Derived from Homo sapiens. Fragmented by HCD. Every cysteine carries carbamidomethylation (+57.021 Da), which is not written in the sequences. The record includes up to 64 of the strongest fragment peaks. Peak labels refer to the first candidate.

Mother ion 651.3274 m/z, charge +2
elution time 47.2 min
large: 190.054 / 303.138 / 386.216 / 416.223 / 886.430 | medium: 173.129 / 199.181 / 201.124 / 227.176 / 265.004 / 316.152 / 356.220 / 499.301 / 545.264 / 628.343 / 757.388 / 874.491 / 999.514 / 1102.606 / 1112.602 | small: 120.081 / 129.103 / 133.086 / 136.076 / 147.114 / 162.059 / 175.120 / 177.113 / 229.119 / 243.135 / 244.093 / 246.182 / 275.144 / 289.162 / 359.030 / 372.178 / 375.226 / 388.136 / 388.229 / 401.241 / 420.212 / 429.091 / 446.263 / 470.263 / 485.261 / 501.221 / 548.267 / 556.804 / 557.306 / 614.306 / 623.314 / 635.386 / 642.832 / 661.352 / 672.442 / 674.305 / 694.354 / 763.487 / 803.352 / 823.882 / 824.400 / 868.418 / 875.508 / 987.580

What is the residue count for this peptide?
Length: 11 residues.

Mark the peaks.
y4 (386.216) | b2 (303.138) | b1 (190.054) | y8 (886.430) | b3 (416.223) | y7 (757.388) | y9 (999.514) | y5 (499.301) | b4 (545.264) | internal-LLE (356.220) | y10 (1112.602) | internal-LL-CO (199.181) | y6 (628.343) | internal-LL (227.176) | b5 (674.305) | b6 (803.352) | a3 (388.229) | internal-LE (243.135) | internal-EEE (388.136) | internal-LLEE (485.261) | y3 (289.162) | a2 (275.144) | y8-H2O (868.418) | y1 (175.120) | y10 2+ (556.804) | a1 (162.059) | internal-LEE (372.178) | internal-LEEE (501.221)

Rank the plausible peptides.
{"[Acetyl]-M[Oxidation]LLEEEIPGGR": "99%"}

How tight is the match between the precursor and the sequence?
Theory gives m/z 651.3239; the error is then +5.3 ppm.